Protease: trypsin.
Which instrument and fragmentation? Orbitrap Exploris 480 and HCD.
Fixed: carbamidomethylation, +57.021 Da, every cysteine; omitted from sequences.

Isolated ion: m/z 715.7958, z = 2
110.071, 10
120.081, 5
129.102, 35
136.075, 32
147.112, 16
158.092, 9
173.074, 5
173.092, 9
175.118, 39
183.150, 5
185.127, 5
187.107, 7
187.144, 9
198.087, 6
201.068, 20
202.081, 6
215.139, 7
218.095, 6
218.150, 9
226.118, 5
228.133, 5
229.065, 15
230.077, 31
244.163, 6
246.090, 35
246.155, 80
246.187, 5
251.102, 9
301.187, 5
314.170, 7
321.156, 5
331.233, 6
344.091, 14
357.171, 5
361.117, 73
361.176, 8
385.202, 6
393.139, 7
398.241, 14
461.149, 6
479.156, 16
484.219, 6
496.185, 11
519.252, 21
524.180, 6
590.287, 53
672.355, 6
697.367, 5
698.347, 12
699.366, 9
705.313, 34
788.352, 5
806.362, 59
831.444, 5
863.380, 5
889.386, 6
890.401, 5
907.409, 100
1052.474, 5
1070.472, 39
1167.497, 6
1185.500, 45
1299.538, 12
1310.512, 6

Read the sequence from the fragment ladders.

The precursor appears at m/z 715.7958 with charge 2+; its neutral mass is 1429.577 Da.

The y series is read from the C-terminus and starts from water plus a proton (19.018):
y1 175.118: +156.100 = R
y2 246.155: +71.037 = A
y ion 519.252: +273.097 = possibly C(+57.02) + L/I, or S + W
y ion 590.287: +71.035 = A
y ion 705.313: +115.026 = D
y ion 806.362: +101.049 = T
y ion 907.409: +101.047 = T
y ion 1070.472: +163.063 = Y
y ion 1185.500: +115.028 = D
y ion 1299.538: +114.038 = N
Taking the last y ion from MH+ leaves 131.05 = M

Take a proton (1.007) as the start and read the b series from the N-terminus:
b2 246.090: +245.083 = possibly M + N
b3 361.117: +115.027 = D
b4 524.180: +163.063 = Y

Result: MNDYTTDA[273.097 Da]AR, incomplete where a mass is shown.

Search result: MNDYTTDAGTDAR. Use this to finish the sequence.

- GTD: calculated 273.096, observed 273.097
The peptide's calculated mass is 1429.578 Da.

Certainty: 99%
Peak annotations:
175.118  y1 +R
246.155  y2 +A
519.252  y5 +GTD
590.287  y6 +A
705.313  y7 +D
806.362  y8 +T
907.409  y9 +T
1070.472  y10 +Y
1185.500  y11 +D
1299.538  y12 +N
246.090  b2 +MN
361.117  b3 +D
524.180  b4 +Y
158.092  y1-NH3
788.352  y8-H2O
1167.497  y11-H2O
229.065  b2-NH3
344.091  b3-NH3
218.095  a2
496.185  a4
202.081  int ND-CO
230.077  int ND
393.139  int NDY
136.075  imm. Y